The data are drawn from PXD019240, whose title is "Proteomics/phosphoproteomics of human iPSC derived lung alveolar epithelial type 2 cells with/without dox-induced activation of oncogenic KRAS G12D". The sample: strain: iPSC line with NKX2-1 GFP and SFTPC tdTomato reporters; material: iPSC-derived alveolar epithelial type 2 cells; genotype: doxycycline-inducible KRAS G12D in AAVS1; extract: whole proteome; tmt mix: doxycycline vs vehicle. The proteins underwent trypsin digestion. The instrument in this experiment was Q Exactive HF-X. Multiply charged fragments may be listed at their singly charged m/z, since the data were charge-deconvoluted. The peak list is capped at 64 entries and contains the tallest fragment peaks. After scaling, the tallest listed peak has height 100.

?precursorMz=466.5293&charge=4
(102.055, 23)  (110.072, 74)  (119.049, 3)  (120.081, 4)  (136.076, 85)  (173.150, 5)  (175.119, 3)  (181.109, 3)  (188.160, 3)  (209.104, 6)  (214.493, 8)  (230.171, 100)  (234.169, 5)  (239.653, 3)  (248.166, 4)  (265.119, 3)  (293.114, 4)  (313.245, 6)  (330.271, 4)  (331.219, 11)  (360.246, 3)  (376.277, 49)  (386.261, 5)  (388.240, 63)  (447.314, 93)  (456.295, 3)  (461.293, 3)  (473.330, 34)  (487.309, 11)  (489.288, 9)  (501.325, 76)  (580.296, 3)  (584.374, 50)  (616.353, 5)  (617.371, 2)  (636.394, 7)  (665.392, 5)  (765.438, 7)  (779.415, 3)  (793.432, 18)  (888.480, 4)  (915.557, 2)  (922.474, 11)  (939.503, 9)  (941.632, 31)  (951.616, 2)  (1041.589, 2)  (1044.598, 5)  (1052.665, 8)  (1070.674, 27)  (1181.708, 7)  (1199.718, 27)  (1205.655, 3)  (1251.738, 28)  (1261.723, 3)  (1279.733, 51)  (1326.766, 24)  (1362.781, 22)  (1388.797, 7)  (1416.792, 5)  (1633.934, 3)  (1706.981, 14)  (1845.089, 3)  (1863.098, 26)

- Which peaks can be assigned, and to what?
  102.06 → imm E
110.07 → imm H
136.08 → imm Y
181.11 → int. HA-CO
209.10 → int. HA
230.17 → cleaved tag
265.12 → int. YE-CO
293.11 → int. YE
331.22 → b1
360.25 → a2
376.28 → y1
388.24 → b2
447.31 → y2
473.33 → a3
487.31 → int. EK[TMT6plex]
501.33 → b3
584.37 → y3
616.35 → int. EEK[TMT6plex]
765.44 → a5
779.42 → int. YEEK[TMT6plex]
793.43 → b5
922.47 → b6
941.63 → y4
1052.67 → y5-H2O
1070.67 → y5
1181.71 → y6-H2O
1199.72 → y6
1251.74 → a7
1261.72 → b7-H2O
1279.73 → b7
1362.78 → y7
1388.80 → a8
1416.79 → b8
1863.10 → precursor

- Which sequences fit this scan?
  {"[TMT6plex]-TGIYEEK[TMT6plex]HAK[TMT6plex]": "99%"}

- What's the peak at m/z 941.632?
  What appears at m/z 941.632 is y4, namely the last 4 residues (KHAK), charge 1+.

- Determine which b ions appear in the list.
  b1, b2, b3, b5, b6, b7 and b8.

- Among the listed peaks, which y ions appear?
  y1, y2, y3, y4, y5, y6 and y7.

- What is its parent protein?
  Calnexin (CANX, P27824), residues 211 to 220.